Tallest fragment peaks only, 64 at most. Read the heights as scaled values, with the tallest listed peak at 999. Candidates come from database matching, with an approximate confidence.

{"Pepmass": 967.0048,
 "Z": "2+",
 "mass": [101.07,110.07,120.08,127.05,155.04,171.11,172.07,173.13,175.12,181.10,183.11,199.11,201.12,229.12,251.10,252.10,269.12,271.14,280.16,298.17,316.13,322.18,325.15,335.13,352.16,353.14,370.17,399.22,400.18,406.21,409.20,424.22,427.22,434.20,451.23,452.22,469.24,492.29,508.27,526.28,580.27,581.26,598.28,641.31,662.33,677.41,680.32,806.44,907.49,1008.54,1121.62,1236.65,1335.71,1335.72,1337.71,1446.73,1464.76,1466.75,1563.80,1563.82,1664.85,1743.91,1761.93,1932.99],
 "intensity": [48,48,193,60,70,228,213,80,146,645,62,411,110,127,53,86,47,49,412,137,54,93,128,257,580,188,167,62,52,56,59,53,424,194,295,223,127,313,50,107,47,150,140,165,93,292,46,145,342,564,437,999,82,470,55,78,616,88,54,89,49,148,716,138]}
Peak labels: 175.12 -> y(1) +R | 322.18 -> y(2) +F | 492.29 -> y(4) +GL | 677.41 -> y(5) +K[Carbamidomethyl] | 806.44 -> y(6) +E | 907.49 -> y(7) +T | 1008.54 -> y(8) +T | 1121.62 -> y(9) +L | 1236.65 -> y(10) +D | 1335.72 -> y(11) +V | 1464.76 -> y(12) +E | 1563.82 -> y(13) +V | 1761.93 -> y(15) +PT | 172.07 -> b(2) +GN | 269.12 -> b(3) +P | 370.17 -> b(4) +T | 469.24 -> b(5) +V | 598.28 -> b(6) +E | 1743.91 -> y(15)-H2O | 155.04 -> b(2)-NH3 | 252.10 -> b(3)-NH3 | 352.16 -> b(4)-H2O | 353.14 -> b(4)-NH3 | 451.23 -> b(5)-H2O | 452.22 -> b(5)-NH3 | 580.27 -> b(6)-H2O | 581.26 -> b(6)-NH3 | 680.32 -> b(7)-NH3 | 1932.99 -> p | 171.11 -> internal GL | 173.13 -> internal TV-CO | 181.10 -> internal PT-H2O | 183.11 -> internal TV-H2O | 199.11 -> internal PT | 201.12 -> internal TV | 229.12 -> internal VE | 280.16 -> internal PTV-H2O | 298.17 -> internal PTV | 427.22 -> internal PTVE | 526.28 -> internal PTVEV | 641.31 -> internal PTVEVD | 120.08 -> immonium F
Likeliest peptide: GNPTVEVDLTTEK[Carbamidomethyl]GLFR (75%) / another sequence or form (25%)

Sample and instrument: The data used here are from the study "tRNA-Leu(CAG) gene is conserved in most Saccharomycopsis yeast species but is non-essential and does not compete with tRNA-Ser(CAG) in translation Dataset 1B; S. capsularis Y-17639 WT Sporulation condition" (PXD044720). The sample derives from Saccharomycopsis capsularis. Sample details: strain: Y-17639; genotype: wild type; material: cells; medium: YM agar; time: 24 days; condition: sporulation. Digestion: trypsin. Mass spectrometer used: Q Exactive. Multiply charged fragments may be listed at their singly charged m/z, since the data were charge-deconvoluted.